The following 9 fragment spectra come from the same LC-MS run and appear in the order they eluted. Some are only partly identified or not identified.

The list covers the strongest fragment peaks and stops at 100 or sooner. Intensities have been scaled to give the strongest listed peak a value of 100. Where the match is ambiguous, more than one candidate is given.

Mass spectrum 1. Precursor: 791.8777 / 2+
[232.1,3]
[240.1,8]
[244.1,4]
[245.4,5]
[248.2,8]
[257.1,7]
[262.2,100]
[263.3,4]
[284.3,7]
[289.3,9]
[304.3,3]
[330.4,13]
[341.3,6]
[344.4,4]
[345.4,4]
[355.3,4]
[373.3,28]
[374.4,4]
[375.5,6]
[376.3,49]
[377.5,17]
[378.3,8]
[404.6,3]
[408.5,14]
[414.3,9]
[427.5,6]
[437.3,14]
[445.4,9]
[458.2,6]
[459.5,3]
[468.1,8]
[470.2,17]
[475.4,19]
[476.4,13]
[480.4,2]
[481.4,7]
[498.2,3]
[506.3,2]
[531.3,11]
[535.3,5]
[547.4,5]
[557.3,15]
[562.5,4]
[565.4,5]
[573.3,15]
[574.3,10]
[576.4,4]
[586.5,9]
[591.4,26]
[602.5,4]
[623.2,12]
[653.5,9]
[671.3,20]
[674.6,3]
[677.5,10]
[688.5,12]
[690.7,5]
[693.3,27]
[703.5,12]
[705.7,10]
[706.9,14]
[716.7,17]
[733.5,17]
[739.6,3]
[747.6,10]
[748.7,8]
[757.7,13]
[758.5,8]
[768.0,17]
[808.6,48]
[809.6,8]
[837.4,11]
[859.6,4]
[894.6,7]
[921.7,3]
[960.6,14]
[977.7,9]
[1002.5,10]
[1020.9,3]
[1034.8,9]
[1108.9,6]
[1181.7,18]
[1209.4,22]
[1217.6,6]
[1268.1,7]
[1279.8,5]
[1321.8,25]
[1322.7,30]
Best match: (+304.21)-ASTEDSPDVDSR 0.80
Annotated peaks: 244.1 y2-H2O | 262.2 y2 | 376.3 b1 | 445.4 b2-H2O | 458.2 y4-H2O | 573.3 y5-H2O | 591.4 y5 | 671.3 y6-NH3 | 688.5 y6 | 693.3 b4 | 758.5 y7-NH3 | 808.6 b5 | 809.6 b5 M+1 | 1002.5 y9-NH3 | 1321.8 b10

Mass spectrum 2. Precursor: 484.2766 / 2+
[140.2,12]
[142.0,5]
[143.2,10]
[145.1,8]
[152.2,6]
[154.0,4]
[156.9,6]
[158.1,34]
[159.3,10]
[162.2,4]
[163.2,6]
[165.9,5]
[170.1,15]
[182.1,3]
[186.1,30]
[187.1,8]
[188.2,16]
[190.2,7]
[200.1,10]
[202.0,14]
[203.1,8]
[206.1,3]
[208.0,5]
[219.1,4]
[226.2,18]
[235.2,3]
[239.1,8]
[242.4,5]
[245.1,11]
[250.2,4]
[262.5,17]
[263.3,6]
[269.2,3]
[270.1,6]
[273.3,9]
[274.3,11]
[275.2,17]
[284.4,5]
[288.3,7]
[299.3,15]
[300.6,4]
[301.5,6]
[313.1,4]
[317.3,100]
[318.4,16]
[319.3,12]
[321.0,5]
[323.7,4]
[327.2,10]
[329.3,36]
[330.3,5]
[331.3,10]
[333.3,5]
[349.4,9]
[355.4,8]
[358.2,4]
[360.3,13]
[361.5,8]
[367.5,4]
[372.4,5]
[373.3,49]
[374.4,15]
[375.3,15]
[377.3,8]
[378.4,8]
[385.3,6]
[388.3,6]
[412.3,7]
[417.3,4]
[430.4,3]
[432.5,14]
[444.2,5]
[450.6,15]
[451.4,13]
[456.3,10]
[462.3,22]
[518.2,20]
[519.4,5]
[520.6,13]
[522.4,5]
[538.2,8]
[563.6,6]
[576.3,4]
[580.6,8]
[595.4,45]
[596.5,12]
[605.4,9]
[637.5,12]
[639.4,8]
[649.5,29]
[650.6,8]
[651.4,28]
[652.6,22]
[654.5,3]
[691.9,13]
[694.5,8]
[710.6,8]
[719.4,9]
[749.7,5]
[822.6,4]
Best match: unassigned

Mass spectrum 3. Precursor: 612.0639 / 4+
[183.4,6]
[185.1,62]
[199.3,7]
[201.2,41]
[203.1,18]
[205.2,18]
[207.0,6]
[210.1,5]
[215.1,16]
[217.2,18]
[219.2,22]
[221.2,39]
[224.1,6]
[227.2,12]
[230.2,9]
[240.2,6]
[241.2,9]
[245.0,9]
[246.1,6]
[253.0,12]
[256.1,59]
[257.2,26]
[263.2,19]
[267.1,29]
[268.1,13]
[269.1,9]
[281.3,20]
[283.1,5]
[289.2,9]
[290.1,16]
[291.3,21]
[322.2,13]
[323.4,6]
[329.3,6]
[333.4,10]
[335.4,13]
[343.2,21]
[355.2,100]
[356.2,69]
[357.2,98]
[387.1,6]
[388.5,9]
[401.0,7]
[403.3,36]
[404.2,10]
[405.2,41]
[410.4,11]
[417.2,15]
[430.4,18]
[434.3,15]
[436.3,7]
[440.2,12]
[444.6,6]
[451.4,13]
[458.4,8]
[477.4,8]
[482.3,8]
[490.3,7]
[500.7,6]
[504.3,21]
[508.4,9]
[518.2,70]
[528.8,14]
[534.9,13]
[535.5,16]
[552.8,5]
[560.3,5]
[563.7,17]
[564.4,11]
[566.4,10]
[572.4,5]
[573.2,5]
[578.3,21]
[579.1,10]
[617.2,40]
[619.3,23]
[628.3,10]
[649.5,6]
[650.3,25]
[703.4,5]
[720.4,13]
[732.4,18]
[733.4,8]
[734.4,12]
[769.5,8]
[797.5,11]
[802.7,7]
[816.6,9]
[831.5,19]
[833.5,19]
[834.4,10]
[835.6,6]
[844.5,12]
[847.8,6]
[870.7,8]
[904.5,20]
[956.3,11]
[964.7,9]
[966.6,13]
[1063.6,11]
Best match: unassigned

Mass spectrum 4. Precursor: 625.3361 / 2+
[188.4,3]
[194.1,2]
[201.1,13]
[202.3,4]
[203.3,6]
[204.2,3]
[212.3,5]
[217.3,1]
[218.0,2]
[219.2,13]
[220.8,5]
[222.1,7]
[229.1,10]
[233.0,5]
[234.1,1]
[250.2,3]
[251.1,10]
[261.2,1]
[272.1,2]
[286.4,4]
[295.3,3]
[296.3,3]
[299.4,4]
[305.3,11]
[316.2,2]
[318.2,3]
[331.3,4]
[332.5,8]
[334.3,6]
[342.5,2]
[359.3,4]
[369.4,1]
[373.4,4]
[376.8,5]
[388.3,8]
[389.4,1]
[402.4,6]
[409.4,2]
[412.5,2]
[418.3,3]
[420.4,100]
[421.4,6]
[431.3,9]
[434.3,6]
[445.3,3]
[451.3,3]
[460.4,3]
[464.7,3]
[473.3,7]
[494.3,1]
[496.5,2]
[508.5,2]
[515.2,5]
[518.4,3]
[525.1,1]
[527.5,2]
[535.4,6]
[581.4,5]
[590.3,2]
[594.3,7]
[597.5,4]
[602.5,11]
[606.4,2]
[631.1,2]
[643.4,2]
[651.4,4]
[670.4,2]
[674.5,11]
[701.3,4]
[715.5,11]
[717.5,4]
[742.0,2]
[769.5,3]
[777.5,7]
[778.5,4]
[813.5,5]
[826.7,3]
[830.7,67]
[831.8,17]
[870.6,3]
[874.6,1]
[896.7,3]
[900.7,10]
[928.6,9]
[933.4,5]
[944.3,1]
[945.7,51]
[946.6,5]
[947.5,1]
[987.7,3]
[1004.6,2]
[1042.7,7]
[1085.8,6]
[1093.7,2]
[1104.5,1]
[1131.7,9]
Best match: (+304.21)-DDIENIAR 0.65
Annotated peaks: 229.1 y2-NH3 | 359.3 y3 | 420.4 b1 | 421.4 b1 M+1 | 473.3 y4 | 535.4 b2 | 602.5 y5 | 715.5 y6 | 777.5 b4 | 778.5 b4 M+1 | 813.5 y7-NH3 | 830.7 y7 | 831.8 y7 M+1 | 987.7 b6-NH3

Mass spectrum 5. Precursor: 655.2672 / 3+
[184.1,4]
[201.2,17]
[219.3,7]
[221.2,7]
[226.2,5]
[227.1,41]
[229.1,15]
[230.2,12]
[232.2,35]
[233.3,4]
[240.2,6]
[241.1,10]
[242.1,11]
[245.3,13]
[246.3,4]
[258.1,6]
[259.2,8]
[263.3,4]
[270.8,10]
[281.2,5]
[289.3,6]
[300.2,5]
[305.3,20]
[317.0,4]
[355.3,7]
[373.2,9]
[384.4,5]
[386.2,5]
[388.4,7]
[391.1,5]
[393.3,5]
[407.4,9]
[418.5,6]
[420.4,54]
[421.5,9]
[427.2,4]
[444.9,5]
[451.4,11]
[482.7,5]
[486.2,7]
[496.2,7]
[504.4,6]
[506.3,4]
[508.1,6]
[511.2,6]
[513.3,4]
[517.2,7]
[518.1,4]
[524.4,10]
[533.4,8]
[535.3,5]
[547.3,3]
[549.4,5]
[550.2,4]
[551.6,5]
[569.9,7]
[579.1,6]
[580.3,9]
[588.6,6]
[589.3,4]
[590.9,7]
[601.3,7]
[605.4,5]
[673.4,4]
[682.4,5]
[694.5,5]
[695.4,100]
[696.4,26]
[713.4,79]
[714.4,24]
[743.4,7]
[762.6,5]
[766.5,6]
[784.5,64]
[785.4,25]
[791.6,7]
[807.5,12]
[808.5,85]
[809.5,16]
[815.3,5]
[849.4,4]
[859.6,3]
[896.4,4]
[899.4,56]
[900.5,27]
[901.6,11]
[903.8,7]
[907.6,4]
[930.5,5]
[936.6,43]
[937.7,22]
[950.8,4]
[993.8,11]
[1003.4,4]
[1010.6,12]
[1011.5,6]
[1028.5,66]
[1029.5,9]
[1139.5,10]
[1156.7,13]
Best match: not identified

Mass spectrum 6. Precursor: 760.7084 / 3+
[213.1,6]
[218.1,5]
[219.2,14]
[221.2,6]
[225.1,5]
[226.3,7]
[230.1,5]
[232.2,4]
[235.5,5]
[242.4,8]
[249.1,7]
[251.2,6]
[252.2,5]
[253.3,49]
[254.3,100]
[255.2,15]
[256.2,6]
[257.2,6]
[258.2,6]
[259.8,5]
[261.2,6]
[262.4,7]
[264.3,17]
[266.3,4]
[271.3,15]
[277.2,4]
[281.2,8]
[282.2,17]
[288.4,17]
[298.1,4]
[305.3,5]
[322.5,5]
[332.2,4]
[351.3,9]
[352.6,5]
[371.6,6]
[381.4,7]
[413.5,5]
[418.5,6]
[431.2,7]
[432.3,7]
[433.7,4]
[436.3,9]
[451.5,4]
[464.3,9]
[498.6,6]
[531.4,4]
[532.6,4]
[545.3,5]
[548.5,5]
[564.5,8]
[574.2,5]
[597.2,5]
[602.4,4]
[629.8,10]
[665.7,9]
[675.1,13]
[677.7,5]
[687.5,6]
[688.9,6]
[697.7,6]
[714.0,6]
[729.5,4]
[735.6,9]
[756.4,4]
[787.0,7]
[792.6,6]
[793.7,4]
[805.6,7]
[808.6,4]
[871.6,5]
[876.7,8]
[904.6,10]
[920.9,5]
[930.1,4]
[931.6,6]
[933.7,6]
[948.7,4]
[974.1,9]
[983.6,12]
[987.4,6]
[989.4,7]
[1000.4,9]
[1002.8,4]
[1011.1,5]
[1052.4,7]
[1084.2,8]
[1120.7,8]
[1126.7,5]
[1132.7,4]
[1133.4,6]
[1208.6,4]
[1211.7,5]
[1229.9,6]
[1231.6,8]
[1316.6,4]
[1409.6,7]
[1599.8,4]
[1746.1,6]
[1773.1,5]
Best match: unassigned

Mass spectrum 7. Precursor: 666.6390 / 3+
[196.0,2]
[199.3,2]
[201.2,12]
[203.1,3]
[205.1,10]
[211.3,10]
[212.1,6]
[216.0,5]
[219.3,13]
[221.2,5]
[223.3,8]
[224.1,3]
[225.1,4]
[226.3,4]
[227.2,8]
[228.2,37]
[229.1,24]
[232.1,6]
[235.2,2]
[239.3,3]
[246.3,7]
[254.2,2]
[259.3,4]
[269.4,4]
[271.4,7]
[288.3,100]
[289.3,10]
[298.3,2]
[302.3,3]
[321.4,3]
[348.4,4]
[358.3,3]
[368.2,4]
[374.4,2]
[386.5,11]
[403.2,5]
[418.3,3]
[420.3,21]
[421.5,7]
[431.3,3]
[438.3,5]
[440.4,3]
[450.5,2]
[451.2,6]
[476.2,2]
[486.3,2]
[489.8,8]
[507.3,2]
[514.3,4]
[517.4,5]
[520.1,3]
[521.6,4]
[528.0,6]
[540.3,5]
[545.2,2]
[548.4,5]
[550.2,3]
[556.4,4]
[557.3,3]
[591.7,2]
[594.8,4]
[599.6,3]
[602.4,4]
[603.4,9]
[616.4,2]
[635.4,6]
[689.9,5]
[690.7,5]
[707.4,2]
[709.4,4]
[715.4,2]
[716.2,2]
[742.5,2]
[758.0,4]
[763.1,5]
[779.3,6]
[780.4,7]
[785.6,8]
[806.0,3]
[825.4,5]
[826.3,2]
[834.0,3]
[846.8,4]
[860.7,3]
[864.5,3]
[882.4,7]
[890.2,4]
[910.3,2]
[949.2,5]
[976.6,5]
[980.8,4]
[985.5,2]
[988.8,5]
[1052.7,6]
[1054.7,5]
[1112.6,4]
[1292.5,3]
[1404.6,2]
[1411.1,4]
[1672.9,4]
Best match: no reliable match

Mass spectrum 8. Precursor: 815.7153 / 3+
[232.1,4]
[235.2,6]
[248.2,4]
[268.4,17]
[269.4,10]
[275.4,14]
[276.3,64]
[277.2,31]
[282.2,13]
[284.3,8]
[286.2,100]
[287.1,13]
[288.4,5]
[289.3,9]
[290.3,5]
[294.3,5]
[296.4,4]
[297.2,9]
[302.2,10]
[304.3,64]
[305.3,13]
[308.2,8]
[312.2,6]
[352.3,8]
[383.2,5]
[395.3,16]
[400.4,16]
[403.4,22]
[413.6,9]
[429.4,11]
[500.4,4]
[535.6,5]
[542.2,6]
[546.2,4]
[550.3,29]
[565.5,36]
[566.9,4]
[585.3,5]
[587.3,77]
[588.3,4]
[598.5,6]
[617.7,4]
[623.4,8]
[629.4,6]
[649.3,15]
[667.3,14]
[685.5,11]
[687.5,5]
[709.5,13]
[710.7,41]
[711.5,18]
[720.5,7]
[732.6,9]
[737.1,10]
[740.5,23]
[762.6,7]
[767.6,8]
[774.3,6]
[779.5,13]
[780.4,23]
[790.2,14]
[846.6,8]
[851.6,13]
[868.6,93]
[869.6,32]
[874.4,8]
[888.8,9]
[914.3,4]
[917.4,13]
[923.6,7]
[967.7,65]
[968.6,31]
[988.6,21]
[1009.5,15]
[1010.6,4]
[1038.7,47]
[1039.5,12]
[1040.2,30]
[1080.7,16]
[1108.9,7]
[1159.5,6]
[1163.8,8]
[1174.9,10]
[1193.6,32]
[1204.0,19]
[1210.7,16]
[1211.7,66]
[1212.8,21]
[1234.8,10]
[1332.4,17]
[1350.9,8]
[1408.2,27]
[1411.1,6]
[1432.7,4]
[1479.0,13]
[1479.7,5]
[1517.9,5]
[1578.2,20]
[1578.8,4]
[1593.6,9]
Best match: (+304.21)-DLDSC(+57.02)NSDPVAVASC(+57.02)FVER 0.98
Mods: an iTRAQ 8-plex tag on the N-terminus, carbamidomethylation on C5 and carbamidomethylation on C15 | Elemental formula: C94[13C]7H161N28[15N]O37S2
Annotated peaks: 304.3 y2 | 403.4 y3 | 550.3 y4 | 779.5 y6-H2O | 780.4 y6-NH3 or b12-H2O^2 | 851.6 y7-NH3 | 868.6 y7 or b14^2 | 967.7 y8 | 968.6 y8 M+1 | 1009.5 b6 | 1010.6 b6 M+1 | 1038.7 y9 | 1039.5 y9 M+1 | 1193.6 b8-H2O | 1211.7 b8 | 1212.8 b8 M+1 | 1234.8 y11 | 1479.0 b11

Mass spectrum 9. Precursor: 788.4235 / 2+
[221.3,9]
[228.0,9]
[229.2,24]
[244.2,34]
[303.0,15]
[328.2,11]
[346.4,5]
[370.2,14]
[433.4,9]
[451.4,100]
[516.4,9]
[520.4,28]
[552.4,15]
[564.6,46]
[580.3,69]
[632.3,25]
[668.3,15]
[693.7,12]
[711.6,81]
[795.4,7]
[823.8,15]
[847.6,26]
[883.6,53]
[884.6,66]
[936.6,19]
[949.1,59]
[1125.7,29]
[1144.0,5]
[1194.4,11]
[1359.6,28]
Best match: (+42.01)-M(+15.99)DQFITAFLK(+304.21) 0.85
Mods: acetylation on the N-terminus, oxidation on M1 and an iTRAQ 8-plex tag on K10 | Elemental formula: C66[13C]7H114N15[15N]O20S
Annotated peaks: 433.4 b3 or y1-H2O | 451.4 y1 | 552.4 a4 | 564.6 y2 | 580.3 b4 | 693.7 y3-H2O | 711.6 y3 | 847.6 b7-H2O | 883.6 y5 | 1125.7 b9 | 1144.0 y7

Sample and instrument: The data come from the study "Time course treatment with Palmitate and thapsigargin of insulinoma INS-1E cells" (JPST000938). The sample derives from Rattus rattus. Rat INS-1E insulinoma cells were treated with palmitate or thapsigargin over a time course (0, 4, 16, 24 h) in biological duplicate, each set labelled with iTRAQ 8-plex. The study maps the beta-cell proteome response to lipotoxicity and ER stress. Experimental condition: material: INS-1E insulinoma cells; strain: INS-1E. Digest: trypsin. Fragment spectra were generated by CID and measured on LTQ Orbitrap Velos. Fragment masses are of low resolution, good to about 0.5 m/z.